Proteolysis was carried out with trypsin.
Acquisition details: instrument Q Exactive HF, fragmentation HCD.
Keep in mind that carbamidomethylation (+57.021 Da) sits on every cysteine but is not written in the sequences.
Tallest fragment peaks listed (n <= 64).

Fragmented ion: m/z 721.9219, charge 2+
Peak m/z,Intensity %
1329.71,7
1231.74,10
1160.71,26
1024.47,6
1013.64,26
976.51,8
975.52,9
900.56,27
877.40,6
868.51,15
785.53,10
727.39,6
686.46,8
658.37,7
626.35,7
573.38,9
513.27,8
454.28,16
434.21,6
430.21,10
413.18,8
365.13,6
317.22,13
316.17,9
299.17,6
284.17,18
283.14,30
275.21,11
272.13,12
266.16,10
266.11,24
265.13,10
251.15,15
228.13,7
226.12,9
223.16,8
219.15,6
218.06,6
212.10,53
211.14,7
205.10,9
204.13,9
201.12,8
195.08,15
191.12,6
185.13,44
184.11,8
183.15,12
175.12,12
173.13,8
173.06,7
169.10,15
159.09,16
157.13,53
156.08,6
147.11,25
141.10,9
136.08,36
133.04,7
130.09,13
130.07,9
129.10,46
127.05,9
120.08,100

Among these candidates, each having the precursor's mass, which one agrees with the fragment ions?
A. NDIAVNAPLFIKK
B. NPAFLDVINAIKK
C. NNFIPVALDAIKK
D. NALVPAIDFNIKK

B; NPAFLDVINAIKK.

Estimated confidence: 99%
Peaks accounted for: y1 at 147.11; y2 at 275.21; y5 at 573.38; y6 at 686.46; y7 at 785.53; y8 at 900.56; y9 at 1013.64; y10 at 1160.71; y11 at 1231.74; b2 at 212.10; b3 at 283.14; b4 at 430.21; y1-18 at 129.10; y1-17 at 130.09; b2-17 at 195.08; b3-18 at 265.13; b3-17 at 266.11; b4-17 at 413.18; a2 at 184.11; PA-28 internal at 141.10; AI-28 internal at 157.13; PA internal at 169.10; AI internal at 185.13; IN internal at 228.13; INA internal at 299.17; PAF internal at 316.17; immonium F at 120.08